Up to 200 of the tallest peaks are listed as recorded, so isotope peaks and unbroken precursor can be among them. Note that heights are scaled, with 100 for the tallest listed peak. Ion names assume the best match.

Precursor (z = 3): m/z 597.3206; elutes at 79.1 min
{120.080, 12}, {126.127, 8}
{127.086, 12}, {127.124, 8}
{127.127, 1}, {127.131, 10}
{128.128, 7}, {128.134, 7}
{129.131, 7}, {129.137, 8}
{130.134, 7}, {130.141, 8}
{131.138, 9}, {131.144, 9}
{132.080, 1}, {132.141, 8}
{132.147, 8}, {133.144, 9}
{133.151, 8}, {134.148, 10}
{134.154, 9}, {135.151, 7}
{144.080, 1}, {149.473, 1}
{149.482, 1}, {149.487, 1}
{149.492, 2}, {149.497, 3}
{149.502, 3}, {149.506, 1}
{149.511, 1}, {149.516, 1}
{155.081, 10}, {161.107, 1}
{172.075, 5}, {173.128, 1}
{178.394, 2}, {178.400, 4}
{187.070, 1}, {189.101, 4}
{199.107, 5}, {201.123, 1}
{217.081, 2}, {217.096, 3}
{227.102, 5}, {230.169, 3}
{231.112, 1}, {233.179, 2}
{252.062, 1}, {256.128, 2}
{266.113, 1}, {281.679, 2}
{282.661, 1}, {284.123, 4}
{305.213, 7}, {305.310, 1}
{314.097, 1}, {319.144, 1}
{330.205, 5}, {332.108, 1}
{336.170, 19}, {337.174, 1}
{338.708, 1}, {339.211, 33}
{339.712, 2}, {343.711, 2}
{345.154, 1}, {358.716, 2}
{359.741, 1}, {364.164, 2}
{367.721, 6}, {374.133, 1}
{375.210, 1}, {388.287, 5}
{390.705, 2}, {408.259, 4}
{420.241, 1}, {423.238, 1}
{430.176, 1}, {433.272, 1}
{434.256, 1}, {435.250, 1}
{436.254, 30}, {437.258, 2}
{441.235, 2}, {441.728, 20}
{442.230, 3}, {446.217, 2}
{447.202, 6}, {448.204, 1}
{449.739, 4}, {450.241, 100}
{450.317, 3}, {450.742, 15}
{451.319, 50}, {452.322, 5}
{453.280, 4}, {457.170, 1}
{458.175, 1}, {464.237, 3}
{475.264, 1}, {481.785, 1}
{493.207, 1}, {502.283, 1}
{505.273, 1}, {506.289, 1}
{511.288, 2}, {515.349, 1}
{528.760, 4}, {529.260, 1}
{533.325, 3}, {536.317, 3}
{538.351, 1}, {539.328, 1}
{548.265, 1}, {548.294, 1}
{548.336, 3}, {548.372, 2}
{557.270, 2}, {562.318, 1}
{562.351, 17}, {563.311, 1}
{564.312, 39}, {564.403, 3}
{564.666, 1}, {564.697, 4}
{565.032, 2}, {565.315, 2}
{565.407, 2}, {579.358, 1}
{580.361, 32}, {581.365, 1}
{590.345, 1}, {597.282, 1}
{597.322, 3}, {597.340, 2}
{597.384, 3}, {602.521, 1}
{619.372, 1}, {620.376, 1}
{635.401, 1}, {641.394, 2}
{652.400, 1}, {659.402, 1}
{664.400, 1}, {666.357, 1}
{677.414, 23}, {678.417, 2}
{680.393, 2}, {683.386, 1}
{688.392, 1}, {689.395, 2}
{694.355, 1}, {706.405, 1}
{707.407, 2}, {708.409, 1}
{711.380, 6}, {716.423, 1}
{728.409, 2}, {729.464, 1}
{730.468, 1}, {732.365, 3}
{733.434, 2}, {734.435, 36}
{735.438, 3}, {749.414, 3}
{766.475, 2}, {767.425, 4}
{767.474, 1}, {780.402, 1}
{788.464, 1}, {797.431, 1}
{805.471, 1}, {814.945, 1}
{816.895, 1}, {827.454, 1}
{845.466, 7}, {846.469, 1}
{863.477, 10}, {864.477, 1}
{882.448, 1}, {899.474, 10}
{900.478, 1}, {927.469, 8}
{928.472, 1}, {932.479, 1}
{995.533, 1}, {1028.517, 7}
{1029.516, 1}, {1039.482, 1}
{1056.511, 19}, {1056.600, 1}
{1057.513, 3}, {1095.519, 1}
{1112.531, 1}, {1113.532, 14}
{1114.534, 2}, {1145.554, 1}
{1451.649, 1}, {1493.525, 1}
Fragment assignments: y_1 451.319; y_2 580.361; y_3 677.414; y_3++ 339.211; y_4 734.435; y_4++ 367.721; y_5 863.477; b_1 436.254; b_2 564.312; b_3 711.380; b_4 780.402; b_5 927.469; b_6 1056.511; b_7 1113.532; y_2-H2O 562.351; y_2-H2O++ 281.679; y_3-H2O 659.402; y_3-H2O++ 330.205; y_4-H2O 716.423; y_4-H2O++ 358.716; y_5-H2O 845.466; y_5-H2O++ 423.238; b_3-NH3 694.355; b_6-NH3 1039.482; b_7-H2O 1095.519; a_1 408.259; a_2 536.317; a_3 683.386; a_5 899.474; a_6 1028.517; parent+++ 597.322; internal-GP-CO 127.086; internal-GP 155.081; internal-EG 187.070; internal-FS(-h2o)-CO 189.101; internal-PE-CO 199.107; internal-FS(-h2o) 217.096; internal-PE 227.102; internal-EGP-H2O 266.113; internal-EGP 284.123; internal-QFS(-h2o) 345.154; internal-FS(-h2o)F 364.164; internal-FS(-h2o)FE 493.207; Imm-F 120.080; cleaved tag 305.213; reporter ion 126.127; reporter ion 127.124; reporter ion 127.127; reporter ion 127.131; reporter ion 128.128; reporter ion 128.134; reporter ion 129.131; reporter ion 129.137; reporter ion 130.134; reporter ion 130.141; reporter ion 131.138; reporter ion 131.144; reporter ion 132.141; reporter ion 132.147; reporter ion 133.144; reporter ion 133.151; reporter ion 134.148; reporter ion 134.154; reporter ion 135.151; y_3++ M+1 339.712; b_1 M+1 437.258; y_1 M+1 452.322; y_2 M+1 581.365; y_3 M+1 678.417; y_4 M+1 735.438; y_5-H2O M+1 846.469; y_5 M+1 864.477; a_5 M+1 900.478; b_5 M+1 928.472; a_6 M+1 1029.516; b_6 M+1 1057.513; b_7 M+1 1114.534
Peptide call: (tmtpro)-MQFS(-h2o)FEGPEK(tmtpro)
Estimated probability: 0.90
PTMs: a TMTpro tag on the N-terminus, dehydration on S4 and a TMTpro tag on K10; Chemical formula: C70[13C]14H126N14[15N]4O22S; Bond coverage: 9 of 9; Source protein: IQ motif and SEC7 domain-containing protein 1 (IQSEC1, Q6DN90); Position in protein: 177-186; Taxon: Homo sapiens; Measured neutral mass: 1788.940 Da

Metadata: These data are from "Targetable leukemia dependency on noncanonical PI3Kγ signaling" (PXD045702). organism=Homo sapiens. Experimental condition: extract: phosphopeptide enrichment (Fe-NTA). Proteolytic enzyme: trypsin. The measurements used Orbitrap Fusion Lumos as the mass spectrometer and HCD for fragmentation.